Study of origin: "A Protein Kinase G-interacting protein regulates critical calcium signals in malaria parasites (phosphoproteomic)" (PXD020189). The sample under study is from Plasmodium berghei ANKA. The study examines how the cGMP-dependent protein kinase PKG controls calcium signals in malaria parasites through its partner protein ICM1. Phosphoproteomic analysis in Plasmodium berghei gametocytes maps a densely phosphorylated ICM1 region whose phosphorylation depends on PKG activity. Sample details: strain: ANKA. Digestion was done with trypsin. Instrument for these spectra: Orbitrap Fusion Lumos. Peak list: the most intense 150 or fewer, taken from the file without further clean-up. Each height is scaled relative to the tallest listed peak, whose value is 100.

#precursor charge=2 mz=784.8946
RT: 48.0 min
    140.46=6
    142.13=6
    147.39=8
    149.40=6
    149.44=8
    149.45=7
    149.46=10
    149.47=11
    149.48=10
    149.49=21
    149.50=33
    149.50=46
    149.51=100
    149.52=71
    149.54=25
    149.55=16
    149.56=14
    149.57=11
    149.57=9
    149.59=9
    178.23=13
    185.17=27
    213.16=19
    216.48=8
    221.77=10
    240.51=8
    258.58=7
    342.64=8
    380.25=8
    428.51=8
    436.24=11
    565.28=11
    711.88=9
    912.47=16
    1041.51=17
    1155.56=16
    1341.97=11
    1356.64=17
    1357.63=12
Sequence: VLNSNESFIESTTK
ID confidence: strong, 90%
Elemental formula: C67H109N17O26 | Monoisotopic mass: 1567.7730 Da | Precursor mass error: +1.1 ppm | Protein's organism: Plasmodium berghei | Measured neutral mass: 1567.775 Da | Order taken from the database: V1-L2, N3-S4, S7-I9, S11-K14
Fragment assignments: a2 = 185.17, b2 = 213.16, y9 = 1041.51, y12 = 1356.64, y10 = 1155.56, y8 = 912.47, y4 = 436.24, y5 = 565.28